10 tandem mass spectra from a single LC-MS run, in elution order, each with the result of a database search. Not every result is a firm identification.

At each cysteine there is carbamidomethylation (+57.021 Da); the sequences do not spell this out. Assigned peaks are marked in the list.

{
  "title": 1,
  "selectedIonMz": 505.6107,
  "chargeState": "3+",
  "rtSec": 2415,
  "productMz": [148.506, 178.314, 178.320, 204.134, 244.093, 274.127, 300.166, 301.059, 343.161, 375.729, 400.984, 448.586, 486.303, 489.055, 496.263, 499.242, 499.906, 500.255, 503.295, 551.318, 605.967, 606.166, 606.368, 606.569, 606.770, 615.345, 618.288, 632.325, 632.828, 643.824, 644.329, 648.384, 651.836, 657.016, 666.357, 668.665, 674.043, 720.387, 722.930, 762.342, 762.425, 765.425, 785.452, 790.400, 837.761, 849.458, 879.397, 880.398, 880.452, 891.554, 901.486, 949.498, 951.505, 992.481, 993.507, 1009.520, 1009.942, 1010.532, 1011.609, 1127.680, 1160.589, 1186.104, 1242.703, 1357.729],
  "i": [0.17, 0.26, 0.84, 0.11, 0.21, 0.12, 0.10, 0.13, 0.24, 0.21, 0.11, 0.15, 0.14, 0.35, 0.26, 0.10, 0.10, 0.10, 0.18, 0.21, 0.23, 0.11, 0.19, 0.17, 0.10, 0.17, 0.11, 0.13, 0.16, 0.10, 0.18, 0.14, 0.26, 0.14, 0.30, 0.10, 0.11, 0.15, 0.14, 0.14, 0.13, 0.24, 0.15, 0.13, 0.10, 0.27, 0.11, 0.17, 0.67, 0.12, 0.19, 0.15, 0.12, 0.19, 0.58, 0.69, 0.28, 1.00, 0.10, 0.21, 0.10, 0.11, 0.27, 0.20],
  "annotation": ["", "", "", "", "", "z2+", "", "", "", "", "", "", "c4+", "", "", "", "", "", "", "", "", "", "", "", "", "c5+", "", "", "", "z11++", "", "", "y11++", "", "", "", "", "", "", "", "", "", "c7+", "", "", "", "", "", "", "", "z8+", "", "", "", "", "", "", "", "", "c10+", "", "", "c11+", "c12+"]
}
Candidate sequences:
1. VIQQELGLTKDDR (0.90)
Calculated mass: 1513.8100 Da; Cleavages seen: 7 of 12

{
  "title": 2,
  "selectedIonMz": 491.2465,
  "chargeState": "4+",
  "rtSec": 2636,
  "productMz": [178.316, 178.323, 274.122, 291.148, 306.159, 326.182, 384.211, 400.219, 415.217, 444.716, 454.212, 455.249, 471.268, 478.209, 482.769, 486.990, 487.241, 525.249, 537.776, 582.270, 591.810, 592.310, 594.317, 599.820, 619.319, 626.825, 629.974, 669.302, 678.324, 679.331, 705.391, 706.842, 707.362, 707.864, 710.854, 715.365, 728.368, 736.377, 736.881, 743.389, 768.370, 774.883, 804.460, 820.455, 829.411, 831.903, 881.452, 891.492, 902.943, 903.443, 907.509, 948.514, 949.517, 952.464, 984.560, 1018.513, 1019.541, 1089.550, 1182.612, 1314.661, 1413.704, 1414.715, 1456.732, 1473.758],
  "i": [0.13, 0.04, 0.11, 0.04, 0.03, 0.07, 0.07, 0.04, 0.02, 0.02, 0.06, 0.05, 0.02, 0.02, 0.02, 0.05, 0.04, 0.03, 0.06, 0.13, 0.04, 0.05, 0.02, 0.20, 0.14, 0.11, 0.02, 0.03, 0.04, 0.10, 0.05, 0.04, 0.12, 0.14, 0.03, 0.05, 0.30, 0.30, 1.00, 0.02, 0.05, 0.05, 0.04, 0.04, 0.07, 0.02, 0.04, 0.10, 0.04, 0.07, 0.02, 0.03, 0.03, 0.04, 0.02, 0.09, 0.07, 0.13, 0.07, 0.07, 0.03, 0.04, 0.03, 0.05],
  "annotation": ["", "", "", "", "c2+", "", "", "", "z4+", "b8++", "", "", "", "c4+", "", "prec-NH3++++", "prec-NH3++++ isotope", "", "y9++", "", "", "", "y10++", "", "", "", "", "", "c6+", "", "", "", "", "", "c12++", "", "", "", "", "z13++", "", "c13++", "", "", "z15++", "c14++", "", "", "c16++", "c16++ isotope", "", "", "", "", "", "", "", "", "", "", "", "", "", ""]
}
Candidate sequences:
1. CKDGSINLFRPDQNAAR (0.90)
Calculated mass: 1960.9537 Da; Cleavages seen: 9 of 16

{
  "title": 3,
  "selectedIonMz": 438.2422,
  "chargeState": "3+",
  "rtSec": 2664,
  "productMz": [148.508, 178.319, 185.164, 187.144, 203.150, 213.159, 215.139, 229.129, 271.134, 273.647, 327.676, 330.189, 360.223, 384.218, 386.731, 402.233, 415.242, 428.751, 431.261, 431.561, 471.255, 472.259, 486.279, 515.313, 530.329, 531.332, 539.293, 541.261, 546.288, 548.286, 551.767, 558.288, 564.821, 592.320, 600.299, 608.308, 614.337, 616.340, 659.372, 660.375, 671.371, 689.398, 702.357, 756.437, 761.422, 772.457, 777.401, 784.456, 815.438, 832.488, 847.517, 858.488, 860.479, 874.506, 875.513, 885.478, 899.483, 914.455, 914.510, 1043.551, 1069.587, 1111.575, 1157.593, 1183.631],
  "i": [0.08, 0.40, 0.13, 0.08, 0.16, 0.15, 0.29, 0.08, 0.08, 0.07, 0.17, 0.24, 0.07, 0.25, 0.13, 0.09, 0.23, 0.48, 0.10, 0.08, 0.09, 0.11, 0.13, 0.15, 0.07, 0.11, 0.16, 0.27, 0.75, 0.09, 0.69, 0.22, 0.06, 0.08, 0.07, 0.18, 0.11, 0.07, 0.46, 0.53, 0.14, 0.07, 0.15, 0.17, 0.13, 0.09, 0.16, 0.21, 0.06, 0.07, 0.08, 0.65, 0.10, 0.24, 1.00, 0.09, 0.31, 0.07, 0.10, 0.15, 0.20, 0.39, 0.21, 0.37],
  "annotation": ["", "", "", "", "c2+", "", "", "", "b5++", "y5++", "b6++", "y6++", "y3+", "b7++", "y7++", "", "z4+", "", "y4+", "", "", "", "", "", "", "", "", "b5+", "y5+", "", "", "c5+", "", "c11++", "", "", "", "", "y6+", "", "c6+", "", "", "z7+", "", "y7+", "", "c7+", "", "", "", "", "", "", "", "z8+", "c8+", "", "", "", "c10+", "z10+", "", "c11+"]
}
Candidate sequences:
1. KGEPELLDAVNK (0.99)
Calculated mass: 1311.7034 Da; Cleavages seen: 9 of 11

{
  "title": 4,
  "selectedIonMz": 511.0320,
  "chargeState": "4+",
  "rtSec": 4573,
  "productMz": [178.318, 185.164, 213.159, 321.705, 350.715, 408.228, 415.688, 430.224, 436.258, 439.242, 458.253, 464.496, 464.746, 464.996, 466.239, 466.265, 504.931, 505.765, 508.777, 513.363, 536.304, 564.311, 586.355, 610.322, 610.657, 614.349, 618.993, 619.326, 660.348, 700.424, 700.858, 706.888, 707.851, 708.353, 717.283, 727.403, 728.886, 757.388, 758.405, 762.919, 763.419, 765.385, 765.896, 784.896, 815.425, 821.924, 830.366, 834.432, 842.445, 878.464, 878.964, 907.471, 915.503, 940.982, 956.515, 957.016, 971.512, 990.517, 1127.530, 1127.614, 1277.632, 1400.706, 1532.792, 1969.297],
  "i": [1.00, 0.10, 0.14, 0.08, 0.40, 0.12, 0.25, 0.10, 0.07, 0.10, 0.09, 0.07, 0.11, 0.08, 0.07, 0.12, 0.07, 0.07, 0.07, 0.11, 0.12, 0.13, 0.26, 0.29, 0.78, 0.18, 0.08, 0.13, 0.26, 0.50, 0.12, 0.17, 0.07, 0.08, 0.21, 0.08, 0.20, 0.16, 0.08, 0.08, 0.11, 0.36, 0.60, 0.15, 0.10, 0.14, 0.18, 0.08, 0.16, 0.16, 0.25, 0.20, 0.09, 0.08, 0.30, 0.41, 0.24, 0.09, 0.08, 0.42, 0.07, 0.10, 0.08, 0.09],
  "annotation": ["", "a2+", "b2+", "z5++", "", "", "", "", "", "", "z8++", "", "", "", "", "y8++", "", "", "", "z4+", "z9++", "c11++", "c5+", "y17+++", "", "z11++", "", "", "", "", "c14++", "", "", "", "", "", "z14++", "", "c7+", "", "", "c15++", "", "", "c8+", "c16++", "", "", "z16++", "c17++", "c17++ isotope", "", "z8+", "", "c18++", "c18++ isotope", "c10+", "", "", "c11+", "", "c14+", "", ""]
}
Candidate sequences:
1. IVELNDGGVGRDASELLRK (0.50)
2. IVEINDGGVGRDASELLRK (0.50)

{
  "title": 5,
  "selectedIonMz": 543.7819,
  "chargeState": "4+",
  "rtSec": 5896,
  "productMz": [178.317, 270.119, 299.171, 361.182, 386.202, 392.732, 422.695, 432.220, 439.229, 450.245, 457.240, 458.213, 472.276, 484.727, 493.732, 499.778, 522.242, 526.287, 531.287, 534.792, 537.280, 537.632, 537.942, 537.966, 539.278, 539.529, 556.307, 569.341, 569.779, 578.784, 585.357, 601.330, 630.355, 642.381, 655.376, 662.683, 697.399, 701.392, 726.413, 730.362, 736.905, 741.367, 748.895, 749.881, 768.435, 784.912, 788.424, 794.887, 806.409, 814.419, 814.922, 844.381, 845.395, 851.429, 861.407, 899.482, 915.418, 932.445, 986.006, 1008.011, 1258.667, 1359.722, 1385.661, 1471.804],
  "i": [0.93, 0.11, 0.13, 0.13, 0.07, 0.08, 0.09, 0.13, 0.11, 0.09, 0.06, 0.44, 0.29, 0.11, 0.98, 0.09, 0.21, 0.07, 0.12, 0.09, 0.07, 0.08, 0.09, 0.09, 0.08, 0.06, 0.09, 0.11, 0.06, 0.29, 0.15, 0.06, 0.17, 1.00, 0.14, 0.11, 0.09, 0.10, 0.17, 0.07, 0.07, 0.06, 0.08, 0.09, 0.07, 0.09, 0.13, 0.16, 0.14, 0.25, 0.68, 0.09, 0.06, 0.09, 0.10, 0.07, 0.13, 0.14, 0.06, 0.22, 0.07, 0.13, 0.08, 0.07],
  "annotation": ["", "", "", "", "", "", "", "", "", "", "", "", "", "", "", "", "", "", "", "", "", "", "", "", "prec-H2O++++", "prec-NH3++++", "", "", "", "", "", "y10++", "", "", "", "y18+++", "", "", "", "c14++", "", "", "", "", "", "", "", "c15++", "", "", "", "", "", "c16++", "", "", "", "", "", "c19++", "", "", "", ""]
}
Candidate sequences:
1. DALSHFGSGVLSDRELEIAR (0.90)
Calculated mass: 2171.0971 Da; Cleavages seen: 6 of 19

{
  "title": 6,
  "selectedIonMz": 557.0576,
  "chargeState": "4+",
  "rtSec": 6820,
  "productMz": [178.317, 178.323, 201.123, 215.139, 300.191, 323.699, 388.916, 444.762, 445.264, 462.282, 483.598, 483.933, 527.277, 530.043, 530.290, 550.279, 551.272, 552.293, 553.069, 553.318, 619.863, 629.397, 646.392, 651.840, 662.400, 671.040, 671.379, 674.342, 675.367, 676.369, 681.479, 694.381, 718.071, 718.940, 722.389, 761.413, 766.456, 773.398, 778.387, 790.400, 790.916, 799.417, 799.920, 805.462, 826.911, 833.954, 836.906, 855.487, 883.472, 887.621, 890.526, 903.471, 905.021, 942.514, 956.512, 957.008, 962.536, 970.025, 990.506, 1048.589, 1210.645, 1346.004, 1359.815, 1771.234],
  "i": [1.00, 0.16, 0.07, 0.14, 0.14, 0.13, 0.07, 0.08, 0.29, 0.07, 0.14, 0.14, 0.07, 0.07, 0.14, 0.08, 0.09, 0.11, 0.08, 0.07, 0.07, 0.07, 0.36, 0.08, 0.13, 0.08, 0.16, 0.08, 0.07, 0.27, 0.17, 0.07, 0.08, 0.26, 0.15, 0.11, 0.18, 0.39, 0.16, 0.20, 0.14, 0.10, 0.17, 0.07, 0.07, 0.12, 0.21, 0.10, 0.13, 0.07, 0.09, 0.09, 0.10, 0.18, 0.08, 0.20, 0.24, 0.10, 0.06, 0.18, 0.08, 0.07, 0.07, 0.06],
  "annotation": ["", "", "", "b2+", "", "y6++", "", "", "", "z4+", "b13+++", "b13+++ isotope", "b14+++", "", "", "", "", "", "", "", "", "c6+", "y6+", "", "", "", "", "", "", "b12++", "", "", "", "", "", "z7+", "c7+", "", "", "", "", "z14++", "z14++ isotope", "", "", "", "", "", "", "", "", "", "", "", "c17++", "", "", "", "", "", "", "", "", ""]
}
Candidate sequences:
1. TLGQVLHRPAFMPMPAFALK (0.90)
Calculated mass: 2224.2013 Da; Cleavages seen: 8 of 19

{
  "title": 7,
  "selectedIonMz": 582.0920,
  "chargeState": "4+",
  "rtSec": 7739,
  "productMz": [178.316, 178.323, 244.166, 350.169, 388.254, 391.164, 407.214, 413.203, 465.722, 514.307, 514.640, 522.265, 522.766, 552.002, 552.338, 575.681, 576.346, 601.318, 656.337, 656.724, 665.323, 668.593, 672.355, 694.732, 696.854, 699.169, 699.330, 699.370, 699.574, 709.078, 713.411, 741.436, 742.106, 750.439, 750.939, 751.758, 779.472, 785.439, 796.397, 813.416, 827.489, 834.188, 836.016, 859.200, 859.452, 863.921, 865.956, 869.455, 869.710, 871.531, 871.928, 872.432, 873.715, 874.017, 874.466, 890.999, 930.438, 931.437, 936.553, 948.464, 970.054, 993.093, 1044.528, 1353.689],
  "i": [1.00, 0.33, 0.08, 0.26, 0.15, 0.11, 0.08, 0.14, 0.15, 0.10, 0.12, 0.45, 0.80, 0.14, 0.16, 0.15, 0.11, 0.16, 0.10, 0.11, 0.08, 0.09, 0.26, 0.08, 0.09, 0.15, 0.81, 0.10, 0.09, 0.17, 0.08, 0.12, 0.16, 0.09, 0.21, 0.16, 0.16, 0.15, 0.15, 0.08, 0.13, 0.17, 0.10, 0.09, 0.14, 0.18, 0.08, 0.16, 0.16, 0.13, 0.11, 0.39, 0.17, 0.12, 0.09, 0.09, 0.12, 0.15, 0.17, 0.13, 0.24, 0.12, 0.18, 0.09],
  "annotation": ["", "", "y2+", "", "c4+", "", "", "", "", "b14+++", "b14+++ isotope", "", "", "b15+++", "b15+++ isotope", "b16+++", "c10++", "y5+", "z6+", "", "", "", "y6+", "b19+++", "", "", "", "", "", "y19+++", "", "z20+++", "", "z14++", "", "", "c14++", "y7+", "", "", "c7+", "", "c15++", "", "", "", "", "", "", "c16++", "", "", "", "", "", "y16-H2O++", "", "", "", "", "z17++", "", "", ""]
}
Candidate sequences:
1. SLGIRPWRPALPPVLAELDPK (0.50)
2. SLGLRPWRPALPPVLAELDPK (0.20)
3. SLGIRPWRPALPPVLAEIDPK (0.20)

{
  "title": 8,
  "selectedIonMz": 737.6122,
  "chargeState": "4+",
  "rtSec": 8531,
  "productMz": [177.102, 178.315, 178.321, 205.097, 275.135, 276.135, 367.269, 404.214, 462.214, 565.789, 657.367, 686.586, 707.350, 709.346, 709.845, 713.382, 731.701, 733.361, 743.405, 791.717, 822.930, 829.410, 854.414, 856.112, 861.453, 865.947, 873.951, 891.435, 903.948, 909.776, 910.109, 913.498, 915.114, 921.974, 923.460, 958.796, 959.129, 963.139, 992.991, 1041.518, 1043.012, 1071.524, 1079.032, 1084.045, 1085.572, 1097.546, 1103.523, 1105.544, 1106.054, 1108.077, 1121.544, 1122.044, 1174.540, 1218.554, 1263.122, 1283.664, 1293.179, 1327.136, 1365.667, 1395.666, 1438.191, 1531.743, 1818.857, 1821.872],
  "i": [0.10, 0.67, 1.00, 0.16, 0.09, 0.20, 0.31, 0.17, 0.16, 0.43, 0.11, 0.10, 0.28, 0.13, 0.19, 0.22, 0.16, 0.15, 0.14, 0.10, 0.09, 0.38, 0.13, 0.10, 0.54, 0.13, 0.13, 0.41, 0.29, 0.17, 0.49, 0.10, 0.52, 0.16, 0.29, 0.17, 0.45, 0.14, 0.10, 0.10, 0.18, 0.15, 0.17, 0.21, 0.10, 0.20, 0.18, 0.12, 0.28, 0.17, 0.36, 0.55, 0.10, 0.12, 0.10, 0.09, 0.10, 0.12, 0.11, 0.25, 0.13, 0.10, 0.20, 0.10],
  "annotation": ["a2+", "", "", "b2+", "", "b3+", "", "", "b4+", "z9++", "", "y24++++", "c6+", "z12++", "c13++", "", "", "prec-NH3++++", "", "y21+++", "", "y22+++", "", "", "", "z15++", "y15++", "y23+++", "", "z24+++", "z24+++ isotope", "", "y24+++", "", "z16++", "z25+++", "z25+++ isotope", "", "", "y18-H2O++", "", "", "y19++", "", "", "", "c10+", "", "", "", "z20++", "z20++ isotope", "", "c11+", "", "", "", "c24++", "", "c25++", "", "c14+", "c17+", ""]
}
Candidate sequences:
1. GFAWLDTGTHDSLLEASTYVQTIEHR (0.99)
Calculated mass: 2946.4148 Da; Cleavages seen: 14 of 25

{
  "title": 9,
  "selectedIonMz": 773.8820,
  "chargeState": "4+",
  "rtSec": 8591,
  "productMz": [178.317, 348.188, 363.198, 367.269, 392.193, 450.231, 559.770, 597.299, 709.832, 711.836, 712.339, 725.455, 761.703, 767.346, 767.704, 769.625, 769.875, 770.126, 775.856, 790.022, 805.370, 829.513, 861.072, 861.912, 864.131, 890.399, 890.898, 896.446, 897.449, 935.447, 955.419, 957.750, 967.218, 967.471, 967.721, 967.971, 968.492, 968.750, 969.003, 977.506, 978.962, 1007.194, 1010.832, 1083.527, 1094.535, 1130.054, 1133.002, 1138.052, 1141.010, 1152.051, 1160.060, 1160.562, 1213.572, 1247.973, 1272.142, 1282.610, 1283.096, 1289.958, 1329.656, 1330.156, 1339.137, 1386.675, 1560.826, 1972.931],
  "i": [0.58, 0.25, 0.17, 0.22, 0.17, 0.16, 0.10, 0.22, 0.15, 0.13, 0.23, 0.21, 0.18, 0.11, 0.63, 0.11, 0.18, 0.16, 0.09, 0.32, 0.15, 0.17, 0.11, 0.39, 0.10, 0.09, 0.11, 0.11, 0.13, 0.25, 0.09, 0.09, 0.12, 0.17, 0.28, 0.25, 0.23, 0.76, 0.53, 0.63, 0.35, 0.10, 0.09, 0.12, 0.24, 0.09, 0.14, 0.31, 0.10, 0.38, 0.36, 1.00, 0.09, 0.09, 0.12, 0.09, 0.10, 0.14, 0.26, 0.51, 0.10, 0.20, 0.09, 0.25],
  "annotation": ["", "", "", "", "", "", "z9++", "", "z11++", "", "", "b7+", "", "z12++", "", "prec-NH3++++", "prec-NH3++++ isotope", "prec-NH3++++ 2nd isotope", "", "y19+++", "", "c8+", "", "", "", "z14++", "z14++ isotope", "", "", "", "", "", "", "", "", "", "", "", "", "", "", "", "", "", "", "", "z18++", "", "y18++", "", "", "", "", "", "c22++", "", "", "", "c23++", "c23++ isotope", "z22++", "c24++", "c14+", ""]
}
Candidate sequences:
1. AVTQLLVSDLQEM[Oxidation]VDNWKPNVEDNYR (0.90)
Calculated mass: 3091.4921 Da; Cleavages seen: 10 of 25

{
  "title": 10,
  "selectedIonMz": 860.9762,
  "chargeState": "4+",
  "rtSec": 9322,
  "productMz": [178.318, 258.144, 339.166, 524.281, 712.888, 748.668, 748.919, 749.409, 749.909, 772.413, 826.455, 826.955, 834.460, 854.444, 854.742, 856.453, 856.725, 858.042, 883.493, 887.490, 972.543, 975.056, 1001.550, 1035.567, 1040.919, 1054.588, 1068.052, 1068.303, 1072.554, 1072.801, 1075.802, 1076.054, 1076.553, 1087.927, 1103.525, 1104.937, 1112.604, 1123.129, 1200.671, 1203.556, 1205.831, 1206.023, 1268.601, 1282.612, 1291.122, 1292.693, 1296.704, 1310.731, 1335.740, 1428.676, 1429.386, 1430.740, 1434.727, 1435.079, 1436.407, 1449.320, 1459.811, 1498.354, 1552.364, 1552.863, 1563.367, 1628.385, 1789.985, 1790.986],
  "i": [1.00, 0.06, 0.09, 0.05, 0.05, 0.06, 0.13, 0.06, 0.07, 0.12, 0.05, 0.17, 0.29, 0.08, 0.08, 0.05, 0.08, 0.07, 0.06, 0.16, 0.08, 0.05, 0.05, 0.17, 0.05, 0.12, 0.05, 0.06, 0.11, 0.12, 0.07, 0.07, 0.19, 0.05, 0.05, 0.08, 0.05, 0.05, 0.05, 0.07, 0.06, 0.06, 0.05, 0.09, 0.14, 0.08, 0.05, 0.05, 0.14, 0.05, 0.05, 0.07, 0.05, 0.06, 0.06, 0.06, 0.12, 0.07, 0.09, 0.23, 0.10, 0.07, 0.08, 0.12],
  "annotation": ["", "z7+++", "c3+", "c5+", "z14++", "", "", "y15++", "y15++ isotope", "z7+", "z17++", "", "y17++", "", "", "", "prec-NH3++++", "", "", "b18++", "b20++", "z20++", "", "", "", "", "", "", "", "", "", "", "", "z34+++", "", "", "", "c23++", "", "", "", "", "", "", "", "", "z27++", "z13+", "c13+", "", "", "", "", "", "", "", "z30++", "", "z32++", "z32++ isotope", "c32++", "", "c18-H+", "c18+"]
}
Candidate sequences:
1. YTGKGNLVAVISDGTAILGLGNLGPLASKPVMEGK (0.90)
Calculated mass: 3439.8749 Da; Cleavages seen: 13 of 34

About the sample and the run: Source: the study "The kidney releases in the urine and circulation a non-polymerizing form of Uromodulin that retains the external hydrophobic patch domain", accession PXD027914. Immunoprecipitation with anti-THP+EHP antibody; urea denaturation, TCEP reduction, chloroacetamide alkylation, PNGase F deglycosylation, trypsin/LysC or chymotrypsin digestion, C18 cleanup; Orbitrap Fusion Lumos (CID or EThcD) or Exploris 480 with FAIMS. The sample: organism: Homo sapiens; method: Orbitrap Fusion Lumos, trypsin digest, EThcD. Proteolysis was carried out with trypsin. Fragmentation was done with EThcD.